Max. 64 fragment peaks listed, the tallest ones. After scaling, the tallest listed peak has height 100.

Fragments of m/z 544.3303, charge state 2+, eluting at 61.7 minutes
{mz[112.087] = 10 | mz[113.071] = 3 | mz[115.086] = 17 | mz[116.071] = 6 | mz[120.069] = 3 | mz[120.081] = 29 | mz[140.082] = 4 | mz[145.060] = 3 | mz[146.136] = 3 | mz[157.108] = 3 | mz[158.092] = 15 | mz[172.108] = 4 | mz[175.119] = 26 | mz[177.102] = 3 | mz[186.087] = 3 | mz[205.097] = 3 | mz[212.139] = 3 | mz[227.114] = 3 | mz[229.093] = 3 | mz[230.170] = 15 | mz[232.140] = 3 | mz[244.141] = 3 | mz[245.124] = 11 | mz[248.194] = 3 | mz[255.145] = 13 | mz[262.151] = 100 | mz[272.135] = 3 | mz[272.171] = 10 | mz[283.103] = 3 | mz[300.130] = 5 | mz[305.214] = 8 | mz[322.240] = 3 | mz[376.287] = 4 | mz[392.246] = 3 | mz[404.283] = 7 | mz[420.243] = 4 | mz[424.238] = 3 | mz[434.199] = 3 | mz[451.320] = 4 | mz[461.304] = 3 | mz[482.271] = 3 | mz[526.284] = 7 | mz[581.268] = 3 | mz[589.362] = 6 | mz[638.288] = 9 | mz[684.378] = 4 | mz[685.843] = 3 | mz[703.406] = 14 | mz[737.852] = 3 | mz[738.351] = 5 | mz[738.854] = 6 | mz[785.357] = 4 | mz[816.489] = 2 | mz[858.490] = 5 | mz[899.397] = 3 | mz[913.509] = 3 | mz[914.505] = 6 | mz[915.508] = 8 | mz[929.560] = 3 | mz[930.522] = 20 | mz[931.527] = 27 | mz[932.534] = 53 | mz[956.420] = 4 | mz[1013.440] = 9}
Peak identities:
175.119 y1 +R
272.171 y2 +P
684.378 y6
404.283 b1 +[TMTpro]-V
461.304 b2 +G
589.362 b3 +Q
703.406 b4 +N
816.489 b5 +L
157.108 y1-H2O
158.092 y1-NH3
255.145 y2-NH3
482.271 y4-NH3
376.287 a1
112.087 R-NH3 immonium
305.214 tag ion
Top hit: [TMTpro]-VGQNLPR (99%)
Theoretical neutral mass: 1086.6470 Da; Explained intensity: 23%; Bonds covered: 6 of 6; Organism: Homo sapiens; Observed mass: 1086.646 Da; Residues whose order the peaks leave open: none

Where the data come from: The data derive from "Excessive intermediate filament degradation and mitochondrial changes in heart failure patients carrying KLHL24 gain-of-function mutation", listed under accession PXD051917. organism=Homo sapiens. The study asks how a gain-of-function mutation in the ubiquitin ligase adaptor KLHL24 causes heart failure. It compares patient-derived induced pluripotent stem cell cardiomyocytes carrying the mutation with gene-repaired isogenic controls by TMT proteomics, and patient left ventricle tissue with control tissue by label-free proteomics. The enzyme used for digestion was trypsin. The fragmentation method was HCD, and the measurements were made on Orbitrap Exploris 480.